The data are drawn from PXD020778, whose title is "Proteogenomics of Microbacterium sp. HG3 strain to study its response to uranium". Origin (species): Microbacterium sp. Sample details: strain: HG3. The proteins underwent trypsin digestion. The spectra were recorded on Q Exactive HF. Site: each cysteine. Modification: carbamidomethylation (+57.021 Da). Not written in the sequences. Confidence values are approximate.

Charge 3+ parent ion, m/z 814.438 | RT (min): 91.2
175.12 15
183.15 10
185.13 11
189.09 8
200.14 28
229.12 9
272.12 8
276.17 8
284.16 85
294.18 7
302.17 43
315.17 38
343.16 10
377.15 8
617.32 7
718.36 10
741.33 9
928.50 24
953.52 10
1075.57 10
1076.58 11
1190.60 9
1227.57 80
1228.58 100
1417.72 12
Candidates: {"AKDPITVDLALNDFLPTGHFTR": "90%"}
Modified residues: none
Formula: C111H173N29O33
Calculated monoisotopic mass: 2440.2751 Da
Observed mass: 2440.292 Da
Order not shown by the fragments: A1-K2, P4-L9, L11-N12, L15-P16, G18-F20
Explained peaks: 175.12 [y1], 276.17 [y2], 617.32 [y5], 718.36 [y6], 928.50 [y8], 1075.57 [y9], 1190.60 [y10], 1417.72 [y12], 200.14 [b2], 315.17 [b3], 953.52 [b9], 343.16 [int LND], 377.15 [int NDF], 1076.58 [y9 iso1]